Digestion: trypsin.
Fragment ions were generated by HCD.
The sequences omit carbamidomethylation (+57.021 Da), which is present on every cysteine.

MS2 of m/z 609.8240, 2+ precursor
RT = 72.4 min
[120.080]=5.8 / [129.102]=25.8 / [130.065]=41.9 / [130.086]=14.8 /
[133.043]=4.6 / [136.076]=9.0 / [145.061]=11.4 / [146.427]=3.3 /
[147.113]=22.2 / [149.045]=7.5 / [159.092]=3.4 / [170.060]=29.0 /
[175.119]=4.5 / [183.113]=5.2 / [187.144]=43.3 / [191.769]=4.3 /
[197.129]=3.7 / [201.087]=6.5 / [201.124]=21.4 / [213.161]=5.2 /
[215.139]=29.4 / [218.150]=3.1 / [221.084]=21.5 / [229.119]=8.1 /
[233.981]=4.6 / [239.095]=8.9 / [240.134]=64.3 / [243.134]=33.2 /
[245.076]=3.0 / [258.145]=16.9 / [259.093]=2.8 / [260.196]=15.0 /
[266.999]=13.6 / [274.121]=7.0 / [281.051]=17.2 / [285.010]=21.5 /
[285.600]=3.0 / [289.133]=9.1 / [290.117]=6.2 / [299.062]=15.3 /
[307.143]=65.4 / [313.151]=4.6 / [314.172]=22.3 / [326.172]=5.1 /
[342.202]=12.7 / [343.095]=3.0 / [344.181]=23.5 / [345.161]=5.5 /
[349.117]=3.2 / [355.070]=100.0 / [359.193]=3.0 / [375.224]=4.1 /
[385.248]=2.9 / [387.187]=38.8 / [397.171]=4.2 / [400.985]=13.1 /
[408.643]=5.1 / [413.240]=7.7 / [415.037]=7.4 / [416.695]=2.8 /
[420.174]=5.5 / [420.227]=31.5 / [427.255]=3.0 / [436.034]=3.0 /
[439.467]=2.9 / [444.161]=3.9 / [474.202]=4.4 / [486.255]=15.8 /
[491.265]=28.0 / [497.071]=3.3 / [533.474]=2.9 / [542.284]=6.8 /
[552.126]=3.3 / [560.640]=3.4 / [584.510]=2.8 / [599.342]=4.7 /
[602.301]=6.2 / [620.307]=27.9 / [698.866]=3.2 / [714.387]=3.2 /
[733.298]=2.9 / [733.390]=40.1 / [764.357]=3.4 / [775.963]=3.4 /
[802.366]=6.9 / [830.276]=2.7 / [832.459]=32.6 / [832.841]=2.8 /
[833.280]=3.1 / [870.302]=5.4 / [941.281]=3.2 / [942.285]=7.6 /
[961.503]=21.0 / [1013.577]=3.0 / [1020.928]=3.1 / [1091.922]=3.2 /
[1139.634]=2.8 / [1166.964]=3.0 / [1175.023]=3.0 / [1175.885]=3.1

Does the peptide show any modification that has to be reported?
Yes. Modification entry: carbamylation on the N-terminus.

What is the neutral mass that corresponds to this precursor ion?
M = (m/z − 1.00728) × 2 = 1217.633 Da.

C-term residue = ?
K = lysine.

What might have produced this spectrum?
{"[Carbamyl]-TLEVLEALCK": "very high, 99%"}

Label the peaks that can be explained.
y1-H2O at 129.102 | y1-NH3 at 130.086 | immonium C(cam) at 133.043 | b1 at 145.061 | y1 at 147.113 | b2-H2O at 240.134 | b2 at 258.145 | y2-H2O at 289.133 | y2-NH3 at 290.117 | y2 at 307.143 | internal-LEA at 314.172 | internal-LEV at 342.202 | internal-ALC at 345.161 | a3 at 359.193 | b3 at 387.187 | internal-VLEA at 413.240 | y3 at 420.227 | internal-LEAL at 427.255 | internal-EALC at 474.202 | b4 at 486.255 | y4 at 491.265 | b5 at 599.342 | y5-H2O at 602.301 | y5 at 620.307 | y6 at 733.390 | y7 at 832.459 | y8 at 961.503